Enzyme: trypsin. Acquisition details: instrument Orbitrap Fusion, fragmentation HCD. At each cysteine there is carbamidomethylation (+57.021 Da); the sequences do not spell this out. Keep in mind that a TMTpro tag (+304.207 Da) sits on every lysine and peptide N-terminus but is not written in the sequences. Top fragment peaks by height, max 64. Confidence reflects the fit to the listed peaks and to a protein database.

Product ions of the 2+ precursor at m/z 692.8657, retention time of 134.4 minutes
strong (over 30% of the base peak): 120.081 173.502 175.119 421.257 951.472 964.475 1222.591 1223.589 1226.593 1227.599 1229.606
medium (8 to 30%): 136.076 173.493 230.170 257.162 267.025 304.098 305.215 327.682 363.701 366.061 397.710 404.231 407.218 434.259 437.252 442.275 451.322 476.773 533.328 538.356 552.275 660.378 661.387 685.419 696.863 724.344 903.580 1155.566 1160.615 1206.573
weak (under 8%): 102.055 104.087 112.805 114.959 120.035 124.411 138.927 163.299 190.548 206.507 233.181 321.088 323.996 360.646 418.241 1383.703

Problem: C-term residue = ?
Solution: Arginine, symbol R.

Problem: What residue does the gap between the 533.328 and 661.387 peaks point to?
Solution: It works out to 128.059, which fits glutamine (Q) (residue mass 128.059).

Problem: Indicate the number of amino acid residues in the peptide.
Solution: A total of 9 residues.

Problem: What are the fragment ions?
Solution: 175.119 = y1, 421.257 = y3, 724.344 = y6, 951.472 = y8, 434.259 = b1, 533.328 = b2, 661.387 = b3, 964.475 = b6, 257.162 = y2-NH3, 404.231 = y3-NH3, 304.098 = internal MGD, 102.055 = imm E, 120.081 = imm F, 305.215 = whole tag

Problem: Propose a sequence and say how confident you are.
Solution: EVQMGDFVR
Est. probability: 98%

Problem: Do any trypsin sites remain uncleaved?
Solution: None were missed.

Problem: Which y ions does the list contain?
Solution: y1, y3, y6 and y8.